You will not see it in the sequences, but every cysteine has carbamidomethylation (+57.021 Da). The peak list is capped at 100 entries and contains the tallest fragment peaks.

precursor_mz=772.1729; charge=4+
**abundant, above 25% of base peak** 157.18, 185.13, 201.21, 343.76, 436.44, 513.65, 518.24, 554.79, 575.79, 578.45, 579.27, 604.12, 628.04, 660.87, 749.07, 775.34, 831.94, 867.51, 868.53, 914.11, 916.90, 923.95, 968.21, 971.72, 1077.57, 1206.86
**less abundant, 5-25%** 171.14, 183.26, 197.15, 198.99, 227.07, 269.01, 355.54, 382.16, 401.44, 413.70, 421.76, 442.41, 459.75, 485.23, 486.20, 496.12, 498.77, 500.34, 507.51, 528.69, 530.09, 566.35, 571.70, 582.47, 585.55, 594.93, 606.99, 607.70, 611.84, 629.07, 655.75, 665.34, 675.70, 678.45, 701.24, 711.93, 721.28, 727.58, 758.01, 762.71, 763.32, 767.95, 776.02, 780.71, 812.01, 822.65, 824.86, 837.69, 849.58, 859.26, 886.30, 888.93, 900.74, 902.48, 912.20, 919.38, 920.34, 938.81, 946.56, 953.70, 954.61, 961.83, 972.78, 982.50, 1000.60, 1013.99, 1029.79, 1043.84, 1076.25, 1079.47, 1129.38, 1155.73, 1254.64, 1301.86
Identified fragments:
401.44 → y3 +LLR
953.70 → y8
1206.86 → y11 +GPV
604.12 → y11++
775.34 → y14++ +NDL
831.94 → y15++ +I
916.90 → y17++ +VA
1301.86 → y24++
868.53 → y24+++
968.21 → y27+++ +VEA
185.13 → b2 +AI
1155.73 → b11
1254.64 → b12 +V
628.04 → b12++
157.18 → a2
578.45 → b11++ or y16+++
767.95 → p-H2O++++
First choice: AIVEAGRTDIEVVAINDLGPVETNAHLLR (confidence 99%)
Monoisotopic mass: 3084.6568 Da; Neutral mass: 3084.662 Da

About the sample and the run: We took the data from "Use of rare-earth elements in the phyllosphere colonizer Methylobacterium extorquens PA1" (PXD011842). This one is from Methylorubrum extorquens PA1. Experimental condition: strain: PA1; material: bacterial cells. Digest: trypsin. Data were collected with HCD fragmentation on Orbitrap Fusion. MS2 resolution: low (0.5 m/z tolerance).